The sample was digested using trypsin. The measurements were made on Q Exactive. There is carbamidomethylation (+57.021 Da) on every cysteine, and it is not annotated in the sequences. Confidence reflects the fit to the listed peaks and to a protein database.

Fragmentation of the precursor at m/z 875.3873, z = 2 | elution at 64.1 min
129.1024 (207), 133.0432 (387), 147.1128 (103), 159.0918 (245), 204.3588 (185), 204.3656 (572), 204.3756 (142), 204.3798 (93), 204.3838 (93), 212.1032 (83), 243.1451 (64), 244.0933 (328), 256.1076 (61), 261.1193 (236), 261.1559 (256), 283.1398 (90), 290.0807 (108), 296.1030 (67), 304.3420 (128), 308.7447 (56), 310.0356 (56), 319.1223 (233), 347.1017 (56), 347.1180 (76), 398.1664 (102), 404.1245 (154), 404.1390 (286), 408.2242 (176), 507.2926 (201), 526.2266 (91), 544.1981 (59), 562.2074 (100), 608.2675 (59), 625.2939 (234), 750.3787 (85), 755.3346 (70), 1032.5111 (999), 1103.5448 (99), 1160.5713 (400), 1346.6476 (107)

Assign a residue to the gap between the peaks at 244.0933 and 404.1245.
Gap of 160.0312 observed, consistent with residue mass 160.0306 for cysteine (C) with carbamidomethylation.

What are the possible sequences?
GGECWGAPNADQVFNK (99%)

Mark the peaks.
ion	m/z
y1+	147.11
y2+	261.16
y3+	408.22
y4+	507.29
y6+	750.38
y9+	1032.51
y10+	1103.54
y11+	1160.57
y12+	1346.65
b3+	244.09
b4+	404.12
y1-H2O+	129.10
y2-H2O+	243.15
internal PN	212.10
internal APN	283.14
internal EC	290.08
internal CW-CO	319.12
internal GEC	347.10
internal CW	347.12
internal PNAD	398.17
internal CWG	404.14
internal PNADQ	526.23
internal PNADQV	625.29
immonium C(cam)	133.04
immonium W	159.09

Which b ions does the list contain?
b3 and b4.